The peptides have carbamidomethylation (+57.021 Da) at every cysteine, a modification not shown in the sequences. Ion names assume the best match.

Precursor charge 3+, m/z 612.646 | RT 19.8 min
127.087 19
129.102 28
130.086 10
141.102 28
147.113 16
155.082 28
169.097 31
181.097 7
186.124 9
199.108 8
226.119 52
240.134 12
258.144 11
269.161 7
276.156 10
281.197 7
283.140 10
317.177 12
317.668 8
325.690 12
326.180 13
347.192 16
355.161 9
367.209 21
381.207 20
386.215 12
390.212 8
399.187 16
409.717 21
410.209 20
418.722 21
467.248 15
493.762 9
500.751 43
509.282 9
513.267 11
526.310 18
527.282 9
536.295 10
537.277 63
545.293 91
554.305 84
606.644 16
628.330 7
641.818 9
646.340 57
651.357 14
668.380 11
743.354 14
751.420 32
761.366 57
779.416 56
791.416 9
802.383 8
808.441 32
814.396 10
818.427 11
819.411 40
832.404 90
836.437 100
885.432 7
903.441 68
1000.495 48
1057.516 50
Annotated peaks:
y1 147.113
y2 276.156
y3 347.192
y5 545.293
y6 646.340
y7 761.366
y8 832.404
y9 903.441
y10 1000.495
y10²⁺ 500.751
y11 1057.516
y13²⁺ 641.818
b3 386.215
b5 554.305
b6 651.357
b6²⁺ 326.180
b7 779.416
b7²⁺ 390.212
b8 836.437
b8²⁺ 418.722
b9²⁺ 467.248
y1-H2O 129.102
y1-NH3 130.086
y2-H2O 258.144
y5-H2O 527.282
y6-H2O 628.330
y7-H2O 743.354
y8-H2O 814.396
y9-H2O 885.432
b5-H2O 536.295
b5-NH3 537.277
b6-H2O²⁺ 317.177
b6-NH3²⁺ 317.668
b7-H2O²⁺ 381.207
b8-H2O 818.427
b8-NH3 819.411
b8-H2O²⁺ 409.717
b8-NH3²⁺ 410.209
b10-H2O²⁺ 493.762
a5 526.310
a7 751.420
a8 808.441
parent-H2O³⁺ 606.644
int GP-CO 127.087
int PA-CO 141.102
int GP 155.082
int PA 169.097
int TP-H2O 181.097
int TP 199.108
int PQ 226.119
int PAA 240.134
int PQG 283.140
int PAAD 355.161
int PTAE 399.187
Ranking: {"QTRPAPQGPAADTPTAEK": "confident, 99%"}
Theoretical neutral mass: 1834.9173 Da; Share of listed intensity explained: 93%; Backbone bonds with an ion: 13 of 17; Protein: Zinc finger CCCH-type containing 11A (zc3h11a, A0A671UBU3); Protein positions: 706-723; Protein's organism: Sparus aurata; Precursor neutral mass: 1834.916 Da

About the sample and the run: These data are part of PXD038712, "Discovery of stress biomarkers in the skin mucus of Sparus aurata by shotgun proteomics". This one is from Sparus aurata. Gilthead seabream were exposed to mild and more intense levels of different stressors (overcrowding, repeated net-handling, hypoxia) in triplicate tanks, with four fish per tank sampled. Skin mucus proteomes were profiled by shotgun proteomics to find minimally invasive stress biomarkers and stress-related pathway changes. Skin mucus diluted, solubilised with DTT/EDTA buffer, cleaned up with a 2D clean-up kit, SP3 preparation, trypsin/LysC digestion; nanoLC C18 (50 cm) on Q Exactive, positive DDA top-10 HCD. Sample details: material: skin mucus; treatment: hypoxia. Proteins were cut into peptides with trypsin. The mass spectrometer used for acquisition was Q Exactive.